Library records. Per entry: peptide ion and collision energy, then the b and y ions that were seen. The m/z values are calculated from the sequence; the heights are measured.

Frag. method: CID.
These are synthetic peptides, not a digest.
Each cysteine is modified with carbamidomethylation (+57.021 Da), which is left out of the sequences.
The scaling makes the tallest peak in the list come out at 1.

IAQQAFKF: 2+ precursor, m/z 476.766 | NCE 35
    166.086 Th / 0.75 [y1]
    185.128 Th / 0.24 [b2]
    294.181 Th / 0.59 [y2]
    313.187 Th / 0.31 [b3]
    320.676 Th / 0.07 [y5(2+)]
    384.706 Th / 0.61 [y6(2+)]
    394.227 Th / 0.64 [b7(2+)]
    420.224 Th / 0.05 [y7(2+)]
    441.250 Th / 0.59 [y3]
    512.287 Th / 0.68 [y4]
    640.345 Th / 0.49 [y5]
    659.351 Th / 1.00 [b6]
    768.404 Th / 0.61 [y6]
    787.446 Th / 0.92 [b7]
    839.441 Th / 0.20 [y7]

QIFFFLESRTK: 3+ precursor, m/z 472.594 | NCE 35
    242.150 Th / 0.02 [b2]
    246.150 Th / 0.07 [y4(2+)]
    310.672 Th / 0.05 [y5(2+)]
    367.214 Th / 0.19 [y6(2+)]
    440.748 Th / 0.35 [y7(2+)]
    491.294 Th / 0.14 [y4]
    514.282 Th / 0.50 [y8(2+)]
    587.816 Th / 1.00 [y9(2+)]
    620.336 Th / 0.16 [y5]
    635.335 Th / 0.06 [b10(2+)]
    644.358 Th / 0.04 [y10(2+)]
    733.420 Th / 0.04 [y6]

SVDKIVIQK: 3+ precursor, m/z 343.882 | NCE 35
    187.108 Th / 0.09 [b2]
    194.631 Th / 0.01 [y3(2+)]
    244.166 Th / 0.04 [y4(2+)]
    275.171 Th / 0.01 [y2]
    321.695 Th / 0.04 [b6(2+)]
    364.755 Th / 0.03 [y6(2+)]
    388.255 Th / 0.12 [y3]
    422.269 Th / 1.00 [y7(2+)]
    430.230 Th / 0.01 [b4]
    471.803 Th / 0.05 [y8(2+)]
    487.324 Th / 0.04 [y4]
    543.314 Th / 0.04 [b5]
    600.408 Th / 0.01 [y5]
    642.382 Th / 0.01 [b6]

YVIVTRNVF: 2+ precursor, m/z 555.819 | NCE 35
    166.086 Th / 0.09 [y1]
    263.139 Th / 0.43 [b2]
    265.155 Th / 0.04 [y2]
    376.223 Th / 0.23 [b3]
    379.198 Th / 0.02 [y3]
    423.745 Th / 0.25 [b7(2+)]
    424.753 Th / 0.11 [y7(2+)]
    473.279 Th / 1.00 [b8(2+)]
    474.287 Th / 0.34 [y8(2+)]
    475.292 Th / 0.15 [b4]
    535.299 Th / 0.12 [y4]
    576.339 Th / 0.05 [b5]
    636.346 Th / 0.37 [y5]
    732.440 Th / 0.08 [b6]
    735.415 Th / 0.42 [y6]
    846.483 Th / 0.20 [b7]
    848.499 Th / 0.81 [y7]
    945.552 Th / 0.37 [b8]
    947.567 Th / 0.02 [y8]

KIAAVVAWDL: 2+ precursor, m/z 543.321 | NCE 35
    242.186 Th / 0.02 [b2]
    247.129 Th / 0.23 [y2]
    313.223 Th / 0.04 [b3]
    384.261 Th / 0.07 [b4]
    420.261 Th / 0.05 [b8(2+)]
    433.208 Th / 0.18 [y3]
    477.774 Th / 0.15 [b9(2+)]
    483.329 Th / 1.00 [b5]
    504.245 Th / 0.35 [y4]
    582.397 Th / 0.49 [b6]
    603.314 Th / 0.69 [y5]
    653.434 Th / 0.30 [b7]
    702.382 Th / 0.07 [y6]
    773.419 Th / 0.05 [y7]
    839.514 Th / 0.49 [b8]
    844.456 Th / 0.04 [y8]
    954.541 Th / 0.22 [b9]

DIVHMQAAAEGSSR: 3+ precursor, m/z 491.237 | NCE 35
    175.119 Th / 0.05 [y1]
    203.606 Th / 0.01 [y4(2+)]
    229.118 Th / 0.06 [b2]
    262.151 Th / 0.04 [y2]
    268.127 Th / 0.04 [y5(2+)]
    303.646 Th / 0.13 [y6(2+)]
    328.187 Th / 0.02 [b3]
    339.164 Th / 0.07 [y7(2+)]
    349.183 Th / 0.11 [y3]
    362.676 Th / 0.02 [b6(2+)]
    374.683 Th / 0.03 [y8(2+)]
    398.195 Th / 0.10 [b7(2+)]
    406.204 Th / 0.73 [y4]
    433.713 Th / 0.43 [b8(2+)]
    438.712 Th / 0.02 [y9(2+)]
    465.246 Th / 0.26 [b4]
    469.232 Th / 0.58 [b9(2+)]
    504.232 Th / 0.02 [y10(2+)]
    533.753 Th / 1.00 [b10(2+)]
    535.247 Th / 0.48 [y5]
    562.264 Th / 0.16 [b11(2+)]
    572.762 Th / 0.11 [y11(2+)]
    596.286 Th / 0.04 [b5]
    605.780 Th / 0.07 [b12(2+)]
    606.284 Th / 0.36 [y6]
    622.296 Th / 0.44 [y12(2+)]
    649.296 Th / 0.06 [b13(2+)]
    677.321 Th / 0.05 [y7]
    678.838 Th / 0.04 [y13(2+)]
    724.345 Th / 0.04 [b6]
    748.358 Th / 0.02 [y8]
    795.382 Th / 0.10 [b7]
    866.419 Th / 0.16 [b8]
    937.456 Th / 0.08 [b9]

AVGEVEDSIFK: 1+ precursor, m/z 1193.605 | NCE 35
    357.177 Th / 0.07 [b4]
    407.265 Th / 0.07 [y3]
    456.245 Th / 0.10 [b5]
    494.297 Th / 1.00 [y4]
    585.288 Th / 0.15 [b6]
    609.324 Th / 0.63 [y5]
    700.315 Th / 0.25 [b7]
    738.367 Th / 0.50 [y6]
    787.347 Th / 0.31 [b8]
    837.435 Th / 0.70 [y7]
    900.431 Th / 0.29 [b9]
    966.478 Th / 0.09 [y8]
    1023.499 Th / 0.82 [y9]
    1047.499 Th / 0.14 [b10]
    1122.568 Th / 0.07 [y10]